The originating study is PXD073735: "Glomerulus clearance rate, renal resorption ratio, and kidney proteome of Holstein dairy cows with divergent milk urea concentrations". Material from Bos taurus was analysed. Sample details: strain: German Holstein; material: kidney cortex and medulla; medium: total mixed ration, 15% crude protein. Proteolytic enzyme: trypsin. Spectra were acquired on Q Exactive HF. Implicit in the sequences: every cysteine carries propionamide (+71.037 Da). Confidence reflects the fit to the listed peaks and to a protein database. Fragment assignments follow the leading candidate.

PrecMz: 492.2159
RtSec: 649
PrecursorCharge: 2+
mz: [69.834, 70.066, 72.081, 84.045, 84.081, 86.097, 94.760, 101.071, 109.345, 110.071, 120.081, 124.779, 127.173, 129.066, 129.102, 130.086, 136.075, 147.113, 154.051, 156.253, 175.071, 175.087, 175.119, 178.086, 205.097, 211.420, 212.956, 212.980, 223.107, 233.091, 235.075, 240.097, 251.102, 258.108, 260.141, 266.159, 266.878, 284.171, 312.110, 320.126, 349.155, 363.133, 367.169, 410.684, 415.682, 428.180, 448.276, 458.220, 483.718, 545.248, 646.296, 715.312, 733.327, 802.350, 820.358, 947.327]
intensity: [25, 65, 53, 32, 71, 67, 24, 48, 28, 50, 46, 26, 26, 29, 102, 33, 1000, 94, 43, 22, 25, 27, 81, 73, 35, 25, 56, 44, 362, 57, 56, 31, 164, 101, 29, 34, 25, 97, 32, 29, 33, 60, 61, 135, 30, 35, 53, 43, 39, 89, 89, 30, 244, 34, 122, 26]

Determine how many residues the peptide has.
Peptide length = 8 residues.

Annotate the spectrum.
84.081 → Imm-K-NH3
110.071 → Imm-H
129.102 → y1-H2O
130.086 → y1-NH3
136.075 → Imm-Y
147.113 → y1
175.071 → internal SS
223.107 → a2
233.091 → b2-H2O
251.102 → b2
266.159 → y2-H2O
284.171 → y2
312.110 → internal CH
320.126 → b3-H2O
363.133 → internal TSC
367.169 → y6^2
410.684 → y7^2
458.220 → y3
545.248 → y4
646.296 → y5
715.312 → y6-H2O
733.327 → y6
802.350 → y7-H2O
820.358 → y7

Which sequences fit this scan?
YSSTSCHK
Estimated confidence: high
Other candidates: n/a